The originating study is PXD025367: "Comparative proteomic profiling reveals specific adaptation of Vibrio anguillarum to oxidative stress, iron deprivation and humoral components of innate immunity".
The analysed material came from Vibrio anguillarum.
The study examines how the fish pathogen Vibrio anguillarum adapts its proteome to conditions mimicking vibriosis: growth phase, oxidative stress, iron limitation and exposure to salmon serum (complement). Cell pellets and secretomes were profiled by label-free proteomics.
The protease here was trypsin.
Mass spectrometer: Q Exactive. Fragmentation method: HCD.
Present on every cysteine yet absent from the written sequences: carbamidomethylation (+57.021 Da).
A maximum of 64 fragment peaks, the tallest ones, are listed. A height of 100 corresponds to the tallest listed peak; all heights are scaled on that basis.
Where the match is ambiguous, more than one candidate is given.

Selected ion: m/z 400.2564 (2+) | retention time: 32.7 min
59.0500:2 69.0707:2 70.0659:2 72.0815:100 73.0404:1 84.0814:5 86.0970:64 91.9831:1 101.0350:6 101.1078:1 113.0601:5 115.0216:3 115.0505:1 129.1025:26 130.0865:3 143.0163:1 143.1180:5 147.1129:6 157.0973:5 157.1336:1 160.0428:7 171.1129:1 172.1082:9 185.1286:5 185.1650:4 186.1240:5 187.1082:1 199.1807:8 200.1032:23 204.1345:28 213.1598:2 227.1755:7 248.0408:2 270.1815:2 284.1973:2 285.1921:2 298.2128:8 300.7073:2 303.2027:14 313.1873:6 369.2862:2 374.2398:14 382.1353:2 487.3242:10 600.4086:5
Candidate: [Carbamyl]-GVILAVGK, probability 85%
Formula: C36H66N10O10
Calculated mass: 798.4963 Da
Mass error: +2.4 ppm
Intensity explained: 92%
Backbone bonds with an ion: 7 of 7
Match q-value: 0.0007
Protein: Co-chaperonin GroES (groES, B3TP07)
Residues: 38-45
What each peak is: 72.0815 [V immonium] | 86.0970 [L/I immonium] | 204.1345 [y2] | 129.1025 [y1-H2O] | 200.1032 [b2] | 374.2398 [y4] | 303.2027 [y3] | 487.3242 [y5] | 172.1082 [a2] | 298.2128 [ILA internal] | 199.1807 [IL-CO internal] | 227.1755 [IL internal] | 101.0350 [b1] | 147.1129 [y1] | 313.1873 [b3] | 186.1240 [y2-H2O] | 600.4086 [y6] | 84.0814 [K-NH3 immonium] | 143.1180 [AV-CO internal] | 185.1286 [LA internal] | 157.0973 [VG internal] | 185.1650 [VI-CO internal] | 130.0865 [y1-NH3] | 285.1921 [a3] | 300.7073 [y6++] | 213.1598 [VI internal] | 284.1973 [LAV internal] | 171.1129 [AV internal] | 73.0404 [a1] | 157.1336 [LA-CO internal] | 187.1082 [y2-NH3] | 101.1078 [K immonium]